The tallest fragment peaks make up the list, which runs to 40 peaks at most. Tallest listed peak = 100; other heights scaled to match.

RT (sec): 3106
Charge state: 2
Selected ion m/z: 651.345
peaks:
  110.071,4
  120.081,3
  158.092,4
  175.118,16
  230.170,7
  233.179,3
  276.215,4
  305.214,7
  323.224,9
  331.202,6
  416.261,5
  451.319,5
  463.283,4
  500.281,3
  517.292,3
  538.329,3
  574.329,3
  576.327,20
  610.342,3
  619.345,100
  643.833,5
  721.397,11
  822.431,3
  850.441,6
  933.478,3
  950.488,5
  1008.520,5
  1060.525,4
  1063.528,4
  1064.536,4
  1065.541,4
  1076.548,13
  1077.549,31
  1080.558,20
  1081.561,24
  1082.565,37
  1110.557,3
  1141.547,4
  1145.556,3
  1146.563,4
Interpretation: [+304.2071]-M[+15.9949]EFGTAGLR (90%)
Modifications: a TMTpro tag on the N-terminus and oxidation on M1
Formula: C50[13C]7H93N13[15N]2O17S
Calculated monoisotopic mass: 1300.6770 Da
Explained intensity: 42%
Protein: Phosphopentomutase (PGM2, Q96G03)
Residues: 55-63
Species: Homo sapiens
Residues whose order the peaks leave open: G4-T5, A6-L8
Fragment ions: 175.118: y1 +R; 416.261: y4 +AGL; 574.329: y6 +GT; 721.397: y7 +F; 850.441: y8 +E; 158.092: y1-NH3; 500.281: y5-NH3; 517.292: b2-CH4SO; 822.431: b5-CH4SO; 950.488: b7-CH4SO; 619.345: parent-CH4SO²⁺; 120.081: immonium F; 305.214: intact tag

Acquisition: This one is from Homo sapiens. Digestion enzyme: trypsin. The mass spectrometer used was Orbitrap Exploris 480, with HCD as the fragmentation method.